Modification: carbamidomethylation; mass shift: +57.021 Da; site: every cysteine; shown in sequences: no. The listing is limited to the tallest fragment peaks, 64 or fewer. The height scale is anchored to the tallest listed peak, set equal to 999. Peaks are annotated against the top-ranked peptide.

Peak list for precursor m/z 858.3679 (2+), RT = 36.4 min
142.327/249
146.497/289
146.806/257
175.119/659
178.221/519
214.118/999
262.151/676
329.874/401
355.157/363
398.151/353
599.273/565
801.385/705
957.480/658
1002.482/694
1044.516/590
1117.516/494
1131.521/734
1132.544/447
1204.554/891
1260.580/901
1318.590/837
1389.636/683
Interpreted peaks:
175.119 → y(1) +R
1002.482 → y(8)
1117.516 → y(9) +D
1204.554 → y(10) +S
1318.590 → y(11) +N
398.151 → b(3) +EMH
Likeliest peptide: EMHNSDISAYTYER
Confidence in the match: highly likely, 90%
Could also be: none
Modifications: none | Chemical formula: C72H106N20O27S | Precursor error: -2.6 ppm | Bonds covered: 5 of 13 | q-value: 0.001 | From protein: Solute carrier family 12 member 4 (SLC12A4, Q9UP95) | Species: Homo sapiens | Specificity: one end was not made by the enzyme | Order not fixed by the main ion series: E1-H3, I7-E13

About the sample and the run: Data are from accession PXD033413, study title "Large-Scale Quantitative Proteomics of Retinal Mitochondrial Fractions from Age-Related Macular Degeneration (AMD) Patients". The specimen is from Homo sapiens. Sample details: material: retinal pigment epithelium, organelle-enriched fraction; clinical group: early AMD (Minnesota Grading System stage 2). Proteins were cut into peptides with trypsin. Instrument used: Orbitrap Fusion Lumos.